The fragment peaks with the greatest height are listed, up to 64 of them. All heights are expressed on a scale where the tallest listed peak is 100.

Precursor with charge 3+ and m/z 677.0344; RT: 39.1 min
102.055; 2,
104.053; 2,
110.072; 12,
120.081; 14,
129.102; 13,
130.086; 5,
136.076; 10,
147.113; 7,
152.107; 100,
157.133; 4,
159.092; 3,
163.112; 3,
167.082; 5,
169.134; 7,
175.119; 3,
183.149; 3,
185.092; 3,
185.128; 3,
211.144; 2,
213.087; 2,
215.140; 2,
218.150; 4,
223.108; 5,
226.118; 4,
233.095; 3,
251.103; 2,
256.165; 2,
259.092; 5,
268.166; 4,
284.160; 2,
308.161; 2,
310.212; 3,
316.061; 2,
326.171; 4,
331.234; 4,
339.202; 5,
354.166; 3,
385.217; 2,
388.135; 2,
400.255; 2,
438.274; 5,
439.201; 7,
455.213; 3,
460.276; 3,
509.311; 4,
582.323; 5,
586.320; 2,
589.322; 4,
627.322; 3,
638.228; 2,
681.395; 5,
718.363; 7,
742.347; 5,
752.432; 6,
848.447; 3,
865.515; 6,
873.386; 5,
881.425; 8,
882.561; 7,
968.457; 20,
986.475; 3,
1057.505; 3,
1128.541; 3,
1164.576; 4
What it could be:
  DKPLGAVALK[Crotonyl]SYEEELAK (prob. 99%)
Modifications: crotonylation on K10
Chemical formula: C92H149N21O30
Calculated monoisotopic mass: 2028.0779 Da
Bonds covered: 12 of 17
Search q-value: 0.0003
Precursor neutral mass: 2028.081 Da
Peak identities:
mz,ion
102.06,imm. E
129.10,y1-18
130.09,y1-17
136.08,imm. Y
147.11,y1
218.15,y2
226.12,b2-18
268.17,PLG internal
331.23,y3
339.20,PLGA internal
388.14,EEE internal
438.27,PLGAV internal
460.28,y4
509.31,PLGAVA internal
582.32,b6
589.32,y5
681.40,b7
718.36,y6
752.43,b8
865.52,b9
881.43,y7
968.46,y8
1164.58,y9

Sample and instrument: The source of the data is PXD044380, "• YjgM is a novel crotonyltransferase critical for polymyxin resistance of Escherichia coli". The sample is from Escherichia coli. Recorded for this sample: material: whole-cell protein; genotype: wild type; extract: crotonyl-lysine peptide enrichment. The peptides result from digestion with trypsin. Spectra were acquired by HCD fragmentation; the instrument was Q Exactive.